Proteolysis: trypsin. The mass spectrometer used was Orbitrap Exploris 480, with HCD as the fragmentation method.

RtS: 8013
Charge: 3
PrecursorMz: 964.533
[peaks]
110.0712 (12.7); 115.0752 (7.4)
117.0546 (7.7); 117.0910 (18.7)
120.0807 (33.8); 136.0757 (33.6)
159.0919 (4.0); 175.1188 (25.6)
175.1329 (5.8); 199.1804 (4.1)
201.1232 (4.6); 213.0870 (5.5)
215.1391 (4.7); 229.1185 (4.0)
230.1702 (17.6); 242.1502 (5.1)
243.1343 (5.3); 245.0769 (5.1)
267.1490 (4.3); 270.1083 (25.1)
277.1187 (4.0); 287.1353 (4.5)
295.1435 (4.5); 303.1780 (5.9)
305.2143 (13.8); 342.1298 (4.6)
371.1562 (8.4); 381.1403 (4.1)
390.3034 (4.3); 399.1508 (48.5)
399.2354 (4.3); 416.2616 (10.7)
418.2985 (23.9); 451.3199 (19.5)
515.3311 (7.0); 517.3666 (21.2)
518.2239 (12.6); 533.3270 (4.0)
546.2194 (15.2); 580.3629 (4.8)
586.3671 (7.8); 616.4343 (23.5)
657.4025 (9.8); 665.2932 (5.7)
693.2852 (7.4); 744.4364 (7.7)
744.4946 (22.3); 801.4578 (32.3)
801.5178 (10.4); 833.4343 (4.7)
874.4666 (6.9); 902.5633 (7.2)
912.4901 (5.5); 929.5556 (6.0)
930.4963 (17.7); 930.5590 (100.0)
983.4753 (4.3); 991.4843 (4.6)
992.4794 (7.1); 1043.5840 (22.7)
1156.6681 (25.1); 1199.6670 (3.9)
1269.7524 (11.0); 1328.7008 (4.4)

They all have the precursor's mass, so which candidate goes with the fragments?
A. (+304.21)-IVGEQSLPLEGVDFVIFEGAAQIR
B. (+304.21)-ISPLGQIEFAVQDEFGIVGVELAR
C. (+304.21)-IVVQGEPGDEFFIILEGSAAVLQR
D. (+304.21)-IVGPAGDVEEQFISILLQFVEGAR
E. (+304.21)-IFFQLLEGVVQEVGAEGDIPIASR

C, namely (+304.21)-IVVQGEPGDEFFIILEGSAAVLQR.

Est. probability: 0.99
Annotated peaks:
120.0807 F immonium
175.1188 y1
215.1391 internal LE-CO
242.1502 internal LQ
243.1343 internal LE
245.0769 internal DE
267.1490 internal FF-CO
270.1083 internal PGD
277.1187 internal EF
287.1353 internal GSAA
295.1435 internal FF
303.1780 y2
305.2143 intact tag
390.3034 a1
399.1508 internal EPGD
399.2354 y3-NH3
416.2616 y3
418.2985 b1
515.3311 y4
517.3666 b2
546.2194 internal PGDEF
586.3671 y5
616.4343 b3
657.4025 y6
693.2852 internal PGDEFF
744.4364 y7
744.4946 b4
801.4578 y8
801.5178 b5
902.5633 a6
912.4901 y9-H2O
930.4963 y9
930.5590 b6
1043.5840 y10
1156.6681 y11
1199.6670 b9
1269.7524 y12
1328.7008 b10